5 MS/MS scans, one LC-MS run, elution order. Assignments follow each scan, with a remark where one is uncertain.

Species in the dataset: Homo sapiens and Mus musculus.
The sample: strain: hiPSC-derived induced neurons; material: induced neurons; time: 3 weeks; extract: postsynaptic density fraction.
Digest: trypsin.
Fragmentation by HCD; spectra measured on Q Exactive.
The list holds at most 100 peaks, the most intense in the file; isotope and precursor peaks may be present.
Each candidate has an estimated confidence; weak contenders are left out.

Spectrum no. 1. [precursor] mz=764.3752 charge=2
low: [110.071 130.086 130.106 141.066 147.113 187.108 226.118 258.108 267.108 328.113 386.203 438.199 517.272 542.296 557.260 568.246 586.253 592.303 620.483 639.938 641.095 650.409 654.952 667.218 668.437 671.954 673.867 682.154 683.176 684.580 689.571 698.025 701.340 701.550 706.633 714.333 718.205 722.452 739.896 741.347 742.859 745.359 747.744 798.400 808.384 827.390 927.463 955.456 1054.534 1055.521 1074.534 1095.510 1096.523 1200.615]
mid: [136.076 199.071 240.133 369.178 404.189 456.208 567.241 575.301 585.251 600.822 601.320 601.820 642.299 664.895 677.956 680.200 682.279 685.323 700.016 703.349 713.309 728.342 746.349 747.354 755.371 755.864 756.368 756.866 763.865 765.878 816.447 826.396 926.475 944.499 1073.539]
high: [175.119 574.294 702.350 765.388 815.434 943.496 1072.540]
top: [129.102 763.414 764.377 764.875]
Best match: TN(-nh3)EKEQLQGLNDR (more likely than not, 75%); or other (less likely, 25%)
Explained peaks:
mz,ion
175.119,y1
199.071,b2
258.108,EQ internal
328.113,b3
386.203,KEQ internal
404.189,y3
438.199,b4-H2O
456.208,b4
517.272,y4
557.260,a5
567.241,b5-H2O
568.246,b5-H2O 13C
574.294,y5
575.301,y5 13C
585.251,b5
586.253,b5 13C
592.303,y10-NH3^2
600.822,y10^2
601.320,y10^2 13C
601.820,y10^2 13C2
685.323,y6-NH3
702.350,y6
703.349,y6 13C
713.309,b6
755.371,prec-H2O^2
755.864,prec-NH3^2
756.368,prec-NH3^2 13C
756.866,prec-NH3^2 13C2
764.377,prec^2
764.875,prec^2 13C
798.400,a7
808.384,b7-H2O
815.434,y7
826.396,b7
926.475,y8-NH3
943.496,y8
944.499,y8 13C
1054.534,y9-H2O
1072.540,y9
1073.539,y9 13C
1074.534,y9 13C2

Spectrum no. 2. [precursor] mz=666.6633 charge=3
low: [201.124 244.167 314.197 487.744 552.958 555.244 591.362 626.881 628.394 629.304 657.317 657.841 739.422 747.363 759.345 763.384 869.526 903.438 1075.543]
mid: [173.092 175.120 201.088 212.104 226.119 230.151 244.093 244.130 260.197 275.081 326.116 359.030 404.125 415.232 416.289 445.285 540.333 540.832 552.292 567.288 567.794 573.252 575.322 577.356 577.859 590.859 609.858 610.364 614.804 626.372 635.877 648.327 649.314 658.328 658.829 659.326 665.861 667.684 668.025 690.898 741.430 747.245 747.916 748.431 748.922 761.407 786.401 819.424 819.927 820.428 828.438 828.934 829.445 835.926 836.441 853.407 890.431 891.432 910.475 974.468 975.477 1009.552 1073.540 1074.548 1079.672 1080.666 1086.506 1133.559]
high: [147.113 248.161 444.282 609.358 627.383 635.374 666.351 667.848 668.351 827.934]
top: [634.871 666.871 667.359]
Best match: C(pyrocam)TVC(cam)NEATPIKNPPTGKK (more likely than not, 70%); or other (less likely, 30%)
Explained peaks:
mz,ion
147.113,y1
314.197,y6^2
326.116,b3-H2O
404.125,C(cam)NE internal
540.333,y10^2
540.832,y10^2 13C
552.292,y15^3
590.859,y11^2
591.362,y11^2 13C
626.372,y12^2
627.383,y6
690.898,y13^2
741.430,y7
747.245,b6
747.916,y14^2
819.424,y15-NH3^2
819.927,y15-NH3^2 13C
820.428,y15-NH3^2 13C2
827.934,y15^2
828.438,y15^2 13C
828.934,y15^2 13C2
869.526,y8
1079.672,y10
1080.666,y10 13C

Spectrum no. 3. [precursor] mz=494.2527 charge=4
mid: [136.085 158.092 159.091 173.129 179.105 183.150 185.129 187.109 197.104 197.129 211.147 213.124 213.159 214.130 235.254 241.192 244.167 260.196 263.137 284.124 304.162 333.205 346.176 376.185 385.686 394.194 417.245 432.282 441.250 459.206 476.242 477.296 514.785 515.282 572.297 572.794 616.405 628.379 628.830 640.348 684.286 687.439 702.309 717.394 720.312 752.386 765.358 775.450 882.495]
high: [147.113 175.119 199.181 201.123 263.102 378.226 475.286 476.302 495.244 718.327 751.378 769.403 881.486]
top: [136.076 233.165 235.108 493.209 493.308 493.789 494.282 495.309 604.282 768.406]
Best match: GRFQDNLDFIQW(diox)FKK (highly likely, 90%)
Explained peaks:
mz,ion
147.113,y1
159.091,imm(W)
197.104,b2-NH3
214.130,b2
333.205,a3
376.185,LDF internal
441.250,y6^2
514.785,y7^2
515.282,y7^2 13C
572.297,y8^2
572.794,y8^2 13C
604.282,b5
628.830,y9^2
640.348,y4
718.327,b6
751.378,y5-NH3
752.386,y5-NH3 13C
768.406,y5
769.403,y5 13C
881.486,y6
882.495,y6 13C

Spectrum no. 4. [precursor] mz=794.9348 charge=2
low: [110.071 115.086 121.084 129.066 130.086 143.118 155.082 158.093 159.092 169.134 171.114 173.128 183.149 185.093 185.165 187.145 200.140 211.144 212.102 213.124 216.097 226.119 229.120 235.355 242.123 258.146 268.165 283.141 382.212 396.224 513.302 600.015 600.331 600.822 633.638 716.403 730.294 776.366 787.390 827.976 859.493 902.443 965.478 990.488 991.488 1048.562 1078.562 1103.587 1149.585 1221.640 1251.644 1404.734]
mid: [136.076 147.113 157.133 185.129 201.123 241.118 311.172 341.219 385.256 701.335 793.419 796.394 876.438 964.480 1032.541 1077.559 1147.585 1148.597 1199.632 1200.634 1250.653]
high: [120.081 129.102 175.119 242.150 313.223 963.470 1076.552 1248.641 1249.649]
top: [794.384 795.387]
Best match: LAGVTALSC(cam)W(diox)LPLR (highly likely, 90%)
Explained peaks:
mz,ion
129.066,AG internal
157.133,a2
158.093,y1-NH3
159.092,imm(W)
173.128,VT-CO internal
175.119,y1
183.149,LP-CO internal
185.129,b2
201.123,VT internal
211.144,LP internal
242.150,b3
258.146,GVT internal
313.223,a4
341.219,b4
385.256,y3
513.302,b6
716.403,y5
876.438,y6
963.470,y7
964.480,y7 13C
965.478,y7 13C2
1076.552,y8
1077.559,y8 13C
1078.562,y8 13C2
1147.585,y9
1148.597,y9 13C
1248.641,y10
1249.649,y10 13C
1250.653,y10 13C2
1404.734,y12

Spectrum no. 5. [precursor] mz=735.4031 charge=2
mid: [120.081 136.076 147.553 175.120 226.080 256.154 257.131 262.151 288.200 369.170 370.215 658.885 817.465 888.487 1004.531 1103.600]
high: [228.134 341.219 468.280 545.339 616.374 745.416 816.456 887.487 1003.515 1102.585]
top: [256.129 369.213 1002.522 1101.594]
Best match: (fo)-NLLVDAAEAGLLSR (highly likely, 90%)
Explained peaks:
mz,ion
175.120,y1
228.134,a2
256.129,b2
257.131,b2 13C
262.151,y2
341.219,a3
369.213,b3
370.215,b3 13C
468.280,b4
545.339,y5
616.374,y6
745.416,y7
816.456,y8
817.465,y8 13C
887.487,y9
888.487,y9 13C
1002.522,y10
1101.594,y11